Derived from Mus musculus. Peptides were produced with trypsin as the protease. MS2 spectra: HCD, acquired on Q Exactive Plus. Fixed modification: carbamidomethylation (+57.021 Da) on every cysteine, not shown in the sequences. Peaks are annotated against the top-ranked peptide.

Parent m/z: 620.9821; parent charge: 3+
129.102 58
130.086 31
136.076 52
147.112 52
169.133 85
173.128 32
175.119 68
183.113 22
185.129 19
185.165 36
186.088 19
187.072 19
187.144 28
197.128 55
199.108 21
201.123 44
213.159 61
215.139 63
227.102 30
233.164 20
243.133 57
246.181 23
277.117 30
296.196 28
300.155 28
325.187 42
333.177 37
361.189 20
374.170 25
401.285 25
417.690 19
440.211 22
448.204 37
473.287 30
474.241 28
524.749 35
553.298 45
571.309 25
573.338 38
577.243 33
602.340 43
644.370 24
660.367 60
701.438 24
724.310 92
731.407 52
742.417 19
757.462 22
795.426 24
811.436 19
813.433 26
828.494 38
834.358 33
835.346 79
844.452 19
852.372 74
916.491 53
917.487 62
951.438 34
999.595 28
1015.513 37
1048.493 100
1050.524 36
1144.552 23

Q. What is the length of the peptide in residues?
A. Residue count: 17.

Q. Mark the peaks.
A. y(1)-H2O at 129.10, y(1)-NH3 at 130.09, y(1) at 147.11, a(2) at 187.14, b(2)-H2O at 197.13, b(2) at 215.14, b(3)-H2O at 296.20, internal-DAL at 300.16, internal-PVQ at 325.19, y(3) at 333.18, y(4) at 448.20, y(9)++ at 524.75, b(6)-H2O at 553.30, b(6) at 571.31, y(5) at 577.24, y(6) at 724.31, b(8)-H2O at 795.43, b(8) at 813.43, y(7)-H2O at 834.36, y(7)-NH3 at 835.35, y(7) at 852.37, y(8) at 951.44, y(9) at 1048.49

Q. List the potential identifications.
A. LTVADALEPVQFEDGEK [99%]
Likely interfering peptide: QTVLTAAGSIGQASGDLLR/3 at m/z 620.01, with y(1) at 175.12, y(3) at 401.29, y(5) at 573.34, y(6) at 660.37, y(7) at 731.41